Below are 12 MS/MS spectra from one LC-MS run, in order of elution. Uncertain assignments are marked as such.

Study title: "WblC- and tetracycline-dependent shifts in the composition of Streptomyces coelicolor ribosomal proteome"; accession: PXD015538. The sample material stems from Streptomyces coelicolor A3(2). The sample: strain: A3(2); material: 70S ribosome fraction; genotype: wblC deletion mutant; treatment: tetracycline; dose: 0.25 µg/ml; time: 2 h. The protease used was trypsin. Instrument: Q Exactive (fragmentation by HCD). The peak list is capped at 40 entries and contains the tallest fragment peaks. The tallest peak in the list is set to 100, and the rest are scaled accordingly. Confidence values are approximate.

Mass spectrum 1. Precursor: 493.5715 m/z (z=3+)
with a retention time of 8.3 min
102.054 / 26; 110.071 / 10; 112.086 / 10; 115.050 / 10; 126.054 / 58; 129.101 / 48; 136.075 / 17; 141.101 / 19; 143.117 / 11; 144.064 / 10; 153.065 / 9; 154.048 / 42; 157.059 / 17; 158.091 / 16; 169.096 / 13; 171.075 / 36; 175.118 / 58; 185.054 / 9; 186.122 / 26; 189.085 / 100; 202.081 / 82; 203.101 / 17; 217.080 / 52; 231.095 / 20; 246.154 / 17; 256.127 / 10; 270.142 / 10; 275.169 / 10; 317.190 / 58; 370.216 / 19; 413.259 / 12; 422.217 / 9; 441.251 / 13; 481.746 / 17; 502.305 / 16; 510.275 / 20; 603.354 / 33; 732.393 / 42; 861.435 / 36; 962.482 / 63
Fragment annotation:
175.12 y(1) +R
246.15 y(2) +A
317.19 y(3) +A
502.31 y(4) +K(+57.02)
603.35 y(5) +T
732.39 y(6) +E
861.44 y(7) +E
962.48 y(8) +T
481.75 y(8)^2+
217.08 b(2) +SE
158.09 y(1)-NH3
422.22 y(7)-H2O^2+
189.09 a(2)
202.08 int. SN
203.10 int. TE-CO
231.10 int. TE
102.05 E immonium
112.09 R-NH3 immonium
Candidate: SESNVTEETK(+57.02)AAR (75%)

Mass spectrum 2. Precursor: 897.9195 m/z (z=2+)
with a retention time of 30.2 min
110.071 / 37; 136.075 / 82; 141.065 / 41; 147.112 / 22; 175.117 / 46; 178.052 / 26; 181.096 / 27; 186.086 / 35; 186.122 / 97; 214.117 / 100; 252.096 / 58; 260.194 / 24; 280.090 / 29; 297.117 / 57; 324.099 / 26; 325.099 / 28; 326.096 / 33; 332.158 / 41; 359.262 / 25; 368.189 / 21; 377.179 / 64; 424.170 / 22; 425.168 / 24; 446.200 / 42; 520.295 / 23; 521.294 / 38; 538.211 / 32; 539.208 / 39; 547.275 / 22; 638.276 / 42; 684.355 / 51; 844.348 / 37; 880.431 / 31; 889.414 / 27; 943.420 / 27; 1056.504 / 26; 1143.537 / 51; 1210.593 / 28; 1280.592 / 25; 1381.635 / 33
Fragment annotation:
175.12 y(1) +R
844.35 y(6)
943.42 y(7) +V
1056.50 y(8) +L
1143.54 y(9) +S
1280.59 y(10) +H
1381.64 y(11) +T
297.12 b(2)-H2O
377.18 int. VYN
110.07 H immonium
136.08 Y immonium
Candidate: E(+57.02)QVTHSLVYNYNDR (35%) / (+57.02)-EQVTHSLVYNYNDR (20%)

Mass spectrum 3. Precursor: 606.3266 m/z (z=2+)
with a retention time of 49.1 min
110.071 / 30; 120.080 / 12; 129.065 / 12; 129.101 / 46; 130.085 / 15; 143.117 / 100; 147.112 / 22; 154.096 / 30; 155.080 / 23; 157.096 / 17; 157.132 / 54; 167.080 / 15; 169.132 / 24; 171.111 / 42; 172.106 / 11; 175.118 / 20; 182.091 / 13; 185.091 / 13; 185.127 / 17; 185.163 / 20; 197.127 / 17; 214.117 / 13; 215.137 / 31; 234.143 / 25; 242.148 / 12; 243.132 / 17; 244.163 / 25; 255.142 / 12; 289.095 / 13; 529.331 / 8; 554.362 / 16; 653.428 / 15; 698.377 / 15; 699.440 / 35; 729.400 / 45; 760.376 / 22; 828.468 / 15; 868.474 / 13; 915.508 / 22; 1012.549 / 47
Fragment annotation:
175.12 y(1) +R
729.40 y(7)
828.47 y(8) +V
915.51 y(9) +S
1012.55 y(10) +P
255.14 y(2)-NH3
182.09 b(2)-H2O
172.11 a(2)
Candidate: QAPSVGGVMLPR (90%)
Modified residues: none
Order not fixed by the main ion series: Q1-A2, G6-P11

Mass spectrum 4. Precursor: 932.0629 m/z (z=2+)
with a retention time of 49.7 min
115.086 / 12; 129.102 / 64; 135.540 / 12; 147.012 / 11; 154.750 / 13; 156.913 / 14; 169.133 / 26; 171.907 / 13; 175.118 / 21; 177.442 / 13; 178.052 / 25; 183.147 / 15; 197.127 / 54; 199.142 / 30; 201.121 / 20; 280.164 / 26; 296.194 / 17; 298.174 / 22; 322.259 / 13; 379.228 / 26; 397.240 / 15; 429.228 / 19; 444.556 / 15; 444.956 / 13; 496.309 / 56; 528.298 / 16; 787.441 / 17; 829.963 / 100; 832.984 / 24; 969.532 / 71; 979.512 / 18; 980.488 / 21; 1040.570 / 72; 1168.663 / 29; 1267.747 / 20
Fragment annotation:
175.12 y(1) +R
969.53 y(9)
1040.57 y(10) +A
1168.66 y(11) +K
1267.75 y(12) +V
199.14 b(2) +VV
296.19 b(3) +P
496.31 b(5) +VT
280.16 int. PVT-H2O
298.17 int. PVT
397.24 int. VPVT
Candidate: VVPVTVVKAGPNVVTQVR with an M+1 precursor (90%)
Modified residues: none
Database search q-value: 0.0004
Order not fixed by the main ion series: V4-T5, G10-V17

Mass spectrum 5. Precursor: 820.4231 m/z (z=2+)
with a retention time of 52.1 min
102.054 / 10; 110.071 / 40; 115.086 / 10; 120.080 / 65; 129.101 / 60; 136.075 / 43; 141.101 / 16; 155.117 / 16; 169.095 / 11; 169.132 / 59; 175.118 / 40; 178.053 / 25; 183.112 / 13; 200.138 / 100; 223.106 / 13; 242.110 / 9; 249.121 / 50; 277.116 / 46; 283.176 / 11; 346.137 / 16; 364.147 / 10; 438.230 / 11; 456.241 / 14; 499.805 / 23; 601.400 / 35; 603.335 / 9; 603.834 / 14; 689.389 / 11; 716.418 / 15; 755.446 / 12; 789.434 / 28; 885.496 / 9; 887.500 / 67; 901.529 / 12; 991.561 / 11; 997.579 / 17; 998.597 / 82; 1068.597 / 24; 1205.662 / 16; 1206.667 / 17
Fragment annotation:
175.12 y(1) +R
601.40 y(5)
716.42 y(6) +D
901.53 y(8) +GK
998.60 y(9) +P
499.81 y(9)^2+
277.12 b(2) +FE
364.15 b(3) +S
346.14 b(3)-H2O
249.12 a(2)
283.18 int. PGK
102.05 E immonium
120.08 F immonium
136.08 Y immonium
Candidate: FESYNPGKDLTLVR with an M+1 precursor (98%)
Modified residues: none
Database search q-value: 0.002
Order not fixed by the main ion series: F1-E2, Y4-N5, G7-K8, L10-V13

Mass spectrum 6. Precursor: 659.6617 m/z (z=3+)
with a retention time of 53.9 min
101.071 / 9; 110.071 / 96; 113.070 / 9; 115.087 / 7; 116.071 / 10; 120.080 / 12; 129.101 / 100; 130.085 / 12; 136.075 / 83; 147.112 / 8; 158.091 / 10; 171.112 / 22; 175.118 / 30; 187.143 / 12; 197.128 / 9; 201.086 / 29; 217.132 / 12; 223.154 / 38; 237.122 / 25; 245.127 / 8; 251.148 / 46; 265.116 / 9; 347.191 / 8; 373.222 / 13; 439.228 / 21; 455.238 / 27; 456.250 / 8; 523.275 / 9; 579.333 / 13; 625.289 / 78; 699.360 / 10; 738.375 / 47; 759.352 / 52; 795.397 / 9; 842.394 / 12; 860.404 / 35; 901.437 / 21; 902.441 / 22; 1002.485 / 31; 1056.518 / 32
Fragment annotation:
175.12 y(1) +R
439.23 y(3) +YT
625.29 y(5) +GE
738.38 y(6) +L
901.44 y(7) +Y
1002.49 y(8) +T
456.25 b(4)
759.35 b(7) +STD
860.40 b(8) +T
158.09 y(1)-NH3
842.39 b(8)-H2O
1056.52 b(10)-H2O
171.11 int. IG
237.12 int. TY-CO
265.12 int. TY
136.08 Y immonium
902.44 y(7) isotope
Candidate: RIGESTDTITYLGEYTR with an M+2 precursor (99%)
Modified residues: none
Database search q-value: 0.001
Order not fixed by the main ion series: R1-E4, S5-D7, G13-E14, Y15-T16

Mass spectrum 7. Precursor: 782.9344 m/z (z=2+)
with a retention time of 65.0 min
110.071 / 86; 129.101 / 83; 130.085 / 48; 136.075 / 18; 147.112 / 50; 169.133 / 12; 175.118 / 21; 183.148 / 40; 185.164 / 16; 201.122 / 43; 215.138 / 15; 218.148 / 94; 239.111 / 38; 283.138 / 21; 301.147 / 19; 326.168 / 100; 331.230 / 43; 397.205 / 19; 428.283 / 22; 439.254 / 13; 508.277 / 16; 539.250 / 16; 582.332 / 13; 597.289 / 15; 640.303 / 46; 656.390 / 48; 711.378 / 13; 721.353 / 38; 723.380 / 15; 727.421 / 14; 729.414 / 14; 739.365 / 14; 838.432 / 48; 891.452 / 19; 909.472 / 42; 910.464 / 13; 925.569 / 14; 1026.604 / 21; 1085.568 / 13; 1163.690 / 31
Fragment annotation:
147.11 y(1) +K
218.15 y(2) +A
331.23 y(3) +I
656.39 y(6) +PID
727.42 y(7) +A
925.57 y(9) +VV
1026.60 y(10) +T
582.33 y(11)^2+ +H
301.15 b(3) +(+43.01)-GSL
539.25 b(5) +TH
640.30 b(6) +T
739.37 b(7) +V
838.43 b(8) +V
909.47 b(9) +A
129.10 y(1)-H2O
130.09 y(1)-NH3
201.12 y(2)-NH3
283.14 b(3)-H2O
721.35 b(7)-H2O
891.45 b(9)-H2O
215.14 int. LT
239.11 int. TH
326.17 int. PID
397.21 int. APID
439.25 int. PIDI
110.07 H immonium
Candidate: (+43.01)-GSLTHTVVAPIDIAK (85%)
Modified residues: carbamylation on the N-terminus
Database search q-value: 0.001
Order not fixed by the main ion series: G1-L3, P10-D12

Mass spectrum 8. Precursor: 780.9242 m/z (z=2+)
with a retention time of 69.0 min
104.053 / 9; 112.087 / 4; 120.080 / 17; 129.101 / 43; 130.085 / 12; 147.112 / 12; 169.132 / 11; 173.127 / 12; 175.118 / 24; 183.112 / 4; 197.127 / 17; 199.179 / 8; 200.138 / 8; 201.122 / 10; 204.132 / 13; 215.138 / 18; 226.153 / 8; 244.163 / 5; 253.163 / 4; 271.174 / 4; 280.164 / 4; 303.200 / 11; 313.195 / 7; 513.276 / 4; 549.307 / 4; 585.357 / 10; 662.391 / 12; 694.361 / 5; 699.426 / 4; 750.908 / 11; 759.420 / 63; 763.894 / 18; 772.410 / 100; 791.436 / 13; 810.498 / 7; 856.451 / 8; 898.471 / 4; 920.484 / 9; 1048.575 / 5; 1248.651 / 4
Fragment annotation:
175.12 y(1) +R
549.31 y(4) +FNL
662.39 y(5) +L
791.44 y(6) +E
920.48 y(7) +E
1048.58 y(8) +K
1248.65 y(10) +EA
313.20 b(2) +(+43.01)-LR
513.28 b(4) +EA
271.17 y(2)-NH3
694.36 y(11)-NH3^2+
129.10 a(1)
772.41 prec-NH3^2+
200.14 int. AK
112.09 R-NH3 immonium
120.08 F immonium
Candidate: (+43.01)-LREAKEELFNLR (85%)
Modified residues: carbamylation on the N-terminus
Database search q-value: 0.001
Order not fixed by the main ion series: L1-R2, E3-A4, F9-L11

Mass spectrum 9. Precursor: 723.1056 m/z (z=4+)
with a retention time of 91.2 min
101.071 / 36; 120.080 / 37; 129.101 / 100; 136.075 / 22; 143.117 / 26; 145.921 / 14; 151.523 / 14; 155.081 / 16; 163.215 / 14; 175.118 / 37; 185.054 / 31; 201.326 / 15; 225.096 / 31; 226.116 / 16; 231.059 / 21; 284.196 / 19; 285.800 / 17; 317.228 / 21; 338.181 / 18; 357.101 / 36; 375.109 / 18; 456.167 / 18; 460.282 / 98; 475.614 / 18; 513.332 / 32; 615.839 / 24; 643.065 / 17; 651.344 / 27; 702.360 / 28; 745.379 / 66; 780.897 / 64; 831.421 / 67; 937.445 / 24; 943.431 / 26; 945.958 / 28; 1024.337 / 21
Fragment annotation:
175.12 y(1) +R
460.28 y(4) +TLA
615.84 y(11)^2+
745.38 y(14)^2+ +SGD
780.90 y(15)^2+ +A
831.42 y(16)^2+ +T
945.96 y(18)^2+ +ND
231.06 b(2) +DD
375.11 b(4) +GS
937.45 y(18)-NH3^2+
357.10 b(4)-H2O
456.17 b(5)-H2O
284.20 int. LLG
101.07 Q immonium
Candidate: DDGSVLLGLQNDTASGDISRDLADTLAR with an M+1 precursor (75%) / DDGSVLLGLQ(+0.98)NDTASGDISRDLADTLAR (10%)

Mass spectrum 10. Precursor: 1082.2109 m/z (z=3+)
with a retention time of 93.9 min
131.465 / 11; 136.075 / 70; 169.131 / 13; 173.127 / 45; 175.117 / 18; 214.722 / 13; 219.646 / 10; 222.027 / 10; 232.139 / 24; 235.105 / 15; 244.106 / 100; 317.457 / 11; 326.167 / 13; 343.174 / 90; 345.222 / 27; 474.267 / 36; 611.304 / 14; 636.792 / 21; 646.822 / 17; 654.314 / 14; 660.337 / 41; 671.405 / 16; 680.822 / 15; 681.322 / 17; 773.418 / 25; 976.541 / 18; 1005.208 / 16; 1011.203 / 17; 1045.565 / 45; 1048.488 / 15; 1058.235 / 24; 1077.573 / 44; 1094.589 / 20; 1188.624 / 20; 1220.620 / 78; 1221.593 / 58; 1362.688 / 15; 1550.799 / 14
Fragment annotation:
175.12 y(1) +R
232.14 y(2) +G
345.22 y(3) +L
474.27 y(4) +E
660.34 y(5) +W
773.42 y(6) +L
1188.62 y(10)
1362.69 y(12) +SS
1048.49 b(9)
654.31 b(12)^2+ +TGT
680.82 b(13)-H2O^2+
681.32 b(13)-NH3^2+
136.08 Y immonium
Candidate: QYVATRDDVTGTAYLLNSSSSLQLWELGR with an M+1 precursor (90%)
Modified residues: none
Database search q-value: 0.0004
Order not fixed by the main ion series: Q1-V9, T10-T12, A13-N17, S20-Q23

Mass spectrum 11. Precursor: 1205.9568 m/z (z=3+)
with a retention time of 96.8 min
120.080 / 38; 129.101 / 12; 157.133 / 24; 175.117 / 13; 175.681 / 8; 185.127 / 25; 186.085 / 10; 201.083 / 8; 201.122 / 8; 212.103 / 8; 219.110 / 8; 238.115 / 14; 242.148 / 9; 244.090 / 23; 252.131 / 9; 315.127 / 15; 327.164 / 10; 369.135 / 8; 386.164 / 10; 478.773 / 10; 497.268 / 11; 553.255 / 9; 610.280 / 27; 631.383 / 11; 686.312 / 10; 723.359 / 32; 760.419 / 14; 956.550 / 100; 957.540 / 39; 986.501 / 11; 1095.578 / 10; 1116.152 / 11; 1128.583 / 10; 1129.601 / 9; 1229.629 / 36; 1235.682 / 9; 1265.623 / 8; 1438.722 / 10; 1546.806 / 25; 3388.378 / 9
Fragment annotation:
175.12 y(1) +R
631.38 y(6)
760.42 y(7) +E
956.55 y(9) +PV
478.77 y(9)^2+
1128.58 y(11) +GD
1229.63 y(12) +T
1546.81 y(15) +AFV
986.50 y(20)^2+
1095.58 y(22)^2+ +FA
185.13 b(2) +IA
553.26 b(6)-NH3
610.28 b(7)-NH3
723.36 b(8)-NH3
157.13 a(2)
186.09 int. AN
201.08 int. EA
201.12 int. VT
219.11 int. FA
242.15 int. QL
244.09 int. NE
315.13 int. ANE
327.16 int. AGPT
386.16 int. AANE
120.08 F immonium
Candidate: IAANEAGITLDDQLFAGPTAVAFVTGDPVESAKGLR with an M+1 precursor (70%) / IAAN(+0.98)EAGITLDDQLFAGPTAVAFVTGDPVESAKGLR (10%) / IAANEAGITLDDQ(+0.98)LFAGPTAVAFVTGDPVESAKGLR (5%)

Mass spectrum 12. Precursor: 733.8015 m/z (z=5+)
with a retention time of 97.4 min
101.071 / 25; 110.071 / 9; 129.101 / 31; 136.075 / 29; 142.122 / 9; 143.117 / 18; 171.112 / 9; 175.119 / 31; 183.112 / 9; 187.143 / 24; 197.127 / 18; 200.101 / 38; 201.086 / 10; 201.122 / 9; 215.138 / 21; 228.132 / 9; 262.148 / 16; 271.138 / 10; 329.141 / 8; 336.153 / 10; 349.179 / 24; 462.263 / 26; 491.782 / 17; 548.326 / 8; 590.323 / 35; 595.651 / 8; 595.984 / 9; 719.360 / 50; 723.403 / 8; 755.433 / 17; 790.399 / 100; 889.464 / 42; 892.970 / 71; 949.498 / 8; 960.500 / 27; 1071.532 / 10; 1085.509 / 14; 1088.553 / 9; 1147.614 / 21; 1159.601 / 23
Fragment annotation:
175.12 y(1) +R
262.15 y(2) +S
349.18 y(3) +S
462.26 y(4) +L
590.32 y(5) +Q
719.36 y(6) +E
790.40 y(7) +A
889.46 y(8) +V
960.50 y(9) +A
1088.55 y(10) +Q
1159.60 y(11) +A
215.14 b(2) +LT
755.43 b(7)
491.78 b(9)^2+ +LN
548.33 b(10)^2+ +I
1071.53 y(10)-NH3
197.13 b(2)-H2O
187.14 a(2)
143.12 int. VA-CO
171.11 int. VA
183.11 int. LS-H2O
200.10 int. AQ
201.09 int. AE
201.12 int. LS
228.13 int. QV
271.14 int. AQA
329.14 int. AEQ
101.07 Q immonium
Candidate: LTGKQVQLNILEVKSPETDAQLVAQAVAEQLSSR with an M+1 precursor (85%)
Modified residues: none
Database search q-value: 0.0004
Order not fixed by the main ion series: L1-T2, G3-Q7, L8-N9, L11-V23